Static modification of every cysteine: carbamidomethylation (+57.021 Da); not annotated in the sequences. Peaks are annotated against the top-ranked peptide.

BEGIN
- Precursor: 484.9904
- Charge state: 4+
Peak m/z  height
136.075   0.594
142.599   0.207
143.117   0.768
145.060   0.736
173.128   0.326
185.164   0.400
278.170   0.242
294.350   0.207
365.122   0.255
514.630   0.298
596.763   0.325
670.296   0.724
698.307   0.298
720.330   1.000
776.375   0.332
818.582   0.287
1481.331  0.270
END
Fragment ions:
* 720.33 = y_6
* 596.76 = y_10²⁺
* 670.30 = y_11²⁺
* 776.38 = y_13²⁺
* 145.06 = b_2
* 136.08 = immonium Y
First choice: SGAGIIVFNDKN[+0.9840]GYHSEK
Assignment confidence: probable, 85%
Runners-up: SGAGIIVFN[+0.9840]DKNGYHSEK [unlikely, 5%]
Localization is not certain.
Modifications: deamidation on N12
Chemical formula: C85H129N23O29
Calculated monoisotopic mass: 1935.9327 Da
Mass error: -0.1 ppm
Share of listed intensity explained: 51%
Precursor neutral mass: 1935.932 Da

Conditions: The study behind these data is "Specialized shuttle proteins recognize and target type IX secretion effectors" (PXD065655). Organism of origin: Flavobacterium johnsoniae. Recorded for this sample: strain: CJ1827 (streptomycin-resistant derivative of ATCC 17061); material: cell lysate; medium: Casitone Yeast Extract (CYE); extract: anti-GFP co-immunoprecipitation after DSSO cross-linking. Digest: trypsin. What were the spectra measured on? Q Exactive Plus. Fragments with a clear isotope pattern were recalculated as singly charged ions.